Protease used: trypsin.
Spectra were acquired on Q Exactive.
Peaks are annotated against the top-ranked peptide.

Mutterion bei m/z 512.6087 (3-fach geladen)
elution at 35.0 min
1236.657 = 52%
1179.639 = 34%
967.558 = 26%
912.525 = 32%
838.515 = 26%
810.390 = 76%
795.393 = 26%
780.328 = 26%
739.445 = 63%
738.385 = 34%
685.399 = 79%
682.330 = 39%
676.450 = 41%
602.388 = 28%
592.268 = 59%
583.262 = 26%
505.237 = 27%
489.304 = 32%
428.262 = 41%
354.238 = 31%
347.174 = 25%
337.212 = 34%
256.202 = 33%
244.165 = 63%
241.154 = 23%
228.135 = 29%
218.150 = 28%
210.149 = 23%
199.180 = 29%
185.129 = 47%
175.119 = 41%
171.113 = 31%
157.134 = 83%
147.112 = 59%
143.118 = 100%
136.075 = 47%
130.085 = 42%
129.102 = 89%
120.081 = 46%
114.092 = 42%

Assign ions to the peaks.
y1 at 147.112; y2 at 218.150; y5 at 489.304; y6 at 602.388; y7 at 739.445; y8 at 838.515; y9 at 967.558; y11 at 1179.639; y12 at 1236.657; b2 at 185.129; y1-H2O at 129.102; y1-NH3 at 130.085; a2 at 157.134

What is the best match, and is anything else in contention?
LADGPDEVHLGTIAK
Certainty: firm

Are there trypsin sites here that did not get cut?
None.

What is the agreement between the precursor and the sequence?
Theoretical m/z 512.6070; mass error +3.3 ppm.